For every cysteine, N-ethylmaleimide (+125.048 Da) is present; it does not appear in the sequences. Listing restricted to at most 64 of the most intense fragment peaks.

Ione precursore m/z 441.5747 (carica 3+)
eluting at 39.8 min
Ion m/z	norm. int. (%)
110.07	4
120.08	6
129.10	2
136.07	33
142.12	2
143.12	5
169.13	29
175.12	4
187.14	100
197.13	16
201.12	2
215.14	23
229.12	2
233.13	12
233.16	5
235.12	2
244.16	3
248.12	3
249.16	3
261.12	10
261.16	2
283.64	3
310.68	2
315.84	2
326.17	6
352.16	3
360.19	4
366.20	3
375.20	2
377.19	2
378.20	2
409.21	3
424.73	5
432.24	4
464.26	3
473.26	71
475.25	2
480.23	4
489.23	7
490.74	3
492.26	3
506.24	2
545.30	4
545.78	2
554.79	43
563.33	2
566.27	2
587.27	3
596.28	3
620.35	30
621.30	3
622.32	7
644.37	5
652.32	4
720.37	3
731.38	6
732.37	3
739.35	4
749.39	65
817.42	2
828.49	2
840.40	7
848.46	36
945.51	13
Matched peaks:
244.16,y(2)+
563.33,y(4)+
620.35,y(5)+
310.68,y(5)++
749.39,y(6)+
375.20,y(6)++
848.46,y(7)+
424.73,y(7)++
945.51,y(8)+
473.26,y(8)++
315.84,y(8)+++
554.79,y(9)++
215.14,b(2)+
378.20,b(3)+
475.25,b(4)+
129.10,y(1)-H2O+
731.38,y(6)-H2O+
732.37,y(6)-NH3+
366.20,y(6)-H2O++
464.26,y(8)-H2O++
545.78,y(9)-H2O++
197.13,b(2)-H2O+
360.19,b(3)-H2O+
187.14,a(2)+
201.12,VE-CO internal
229.12,VE internal
233.13,YP-CO internal
261.12,YP internal
326.17,PVE internal
377.19,GYR internal
489.23,YPVE internal
506.24,EGYR internal
136.07,imm Y
Peptide call: TLYPVEGYRPK (secure)
Calculated mass: 1321.7030 Da
Precursor mass error: -0.6 ppm
Bond coverage: 7 of 10
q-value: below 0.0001
Precursor neutral mass: 1321.702 Da
Termini: one end was not made by the enzyme
Residues the ladder does not order: T1-L2, Y8-R9, P10-K11

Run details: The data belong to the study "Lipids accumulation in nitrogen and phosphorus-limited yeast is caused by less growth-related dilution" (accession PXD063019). Species in the dataset: Yarrowia lipolytica and Rhodotorula toruloides. Sample conditions: strain: IFO0880; material: cells; method: label-free data-dependent acquisition, Orbitrap Fusion Lumos. Digestion enzyme: trypsin. Fragmentation by HCD.